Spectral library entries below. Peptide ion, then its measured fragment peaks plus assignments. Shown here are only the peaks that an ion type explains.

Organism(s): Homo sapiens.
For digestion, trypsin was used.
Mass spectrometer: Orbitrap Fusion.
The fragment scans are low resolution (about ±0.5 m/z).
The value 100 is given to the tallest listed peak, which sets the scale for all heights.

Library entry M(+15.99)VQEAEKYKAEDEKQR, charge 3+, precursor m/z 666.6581
136.14 10 imm(Y)
175.15 16 y1
219.10 100 a2
247.22 30 b2
438.28 13 y7 2+
560.35 35 y4
561.34 15 y4 isotope
675.39 25 y5
676.44 12 y5 isotope
748.31 15 y12 2+
804.47 34 y6
805.44 16 y6 isotope
812.78 38 y13 2+
875.53 81 y7
1003.61 34 y8
1004.58 27 y8 isotope
1166.66 52 y9
1167.68 38 y9 isotope
Est. probability: 0.99